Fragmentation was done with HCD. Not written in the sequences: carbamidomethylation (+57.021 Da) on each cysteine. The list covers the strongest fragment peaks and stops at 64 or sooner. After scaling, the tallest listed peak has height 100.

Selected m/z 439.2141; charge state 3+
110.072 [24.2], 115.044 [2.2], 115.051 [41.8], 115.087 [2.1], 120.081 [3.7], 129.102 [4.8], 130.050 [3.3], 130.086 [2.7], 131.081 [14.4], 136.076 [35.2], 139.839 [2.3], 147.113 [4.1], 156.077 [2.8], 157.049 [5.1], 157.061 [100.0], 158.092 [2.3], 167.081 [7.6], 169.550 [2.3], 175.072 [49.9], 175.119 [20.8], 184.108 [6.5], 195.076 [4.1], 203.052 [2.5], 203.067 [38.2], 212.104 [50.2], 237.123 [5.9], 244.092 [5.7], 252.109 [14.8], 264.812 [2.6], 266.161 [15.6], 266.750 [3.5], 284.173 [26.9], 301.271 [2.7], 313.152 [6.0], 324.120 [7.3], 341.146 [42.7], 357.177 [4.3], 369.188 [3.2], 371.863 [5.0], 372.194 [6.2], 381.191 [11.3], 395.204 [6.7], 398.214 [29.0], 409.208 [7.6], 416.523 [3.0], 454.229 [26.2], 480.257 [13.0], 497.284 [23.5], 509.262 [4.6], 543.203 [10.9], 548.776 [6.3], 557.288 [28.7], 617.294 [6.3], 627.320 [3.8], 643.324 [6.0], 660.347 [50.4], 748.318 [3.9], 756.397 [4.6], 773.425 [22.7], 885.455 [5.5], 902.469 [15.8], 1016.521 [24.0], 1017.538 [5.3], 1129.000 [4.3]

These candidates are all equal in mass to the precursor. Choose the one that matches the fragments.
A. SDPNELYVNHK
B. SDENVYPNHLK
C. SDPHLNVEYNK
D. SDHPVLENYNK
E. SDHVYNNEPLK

Answer: A, SDPNELYVNHK. b and y ions matched in the spectrum: 11 for A, 3 for B, 5 for C, 4 for D and 3 for E.

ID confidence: 0.99
Labelled peaks: y1 at 147.113; y2 at 284.173; y3 at 398.214; y4 at 497.284; y5 at 660.347; y6 at 773.425; y7 at 902.469; y8 at 1016.521; y9++ at 557.288; y9+++ at 371.863; b2 at 203.067; b5 at 543.203; y1-H2O at 129.102; y1-NH3 at 130.086; y2-H2O at 266.161; y3-NH3 at 381.191; y4-NH3 at 480.257; y5-NH3 at 643.324; y6-NH3 at 756.397; y7-NH3 at 885.455; y9-NH3++ at 548.776; a2 at 175.072; internal PN-CO at 184.108; internal PN at 212.104; internal NE at 244.092; internal NH at 252.109; internal PNE at 341.146; internal NEL at 357.177; internal PNEL at 454.229; internal PNELY at 617.294; H immonium at 110.072; Y immonium at 136.076; y9+++ iso1 at 372.194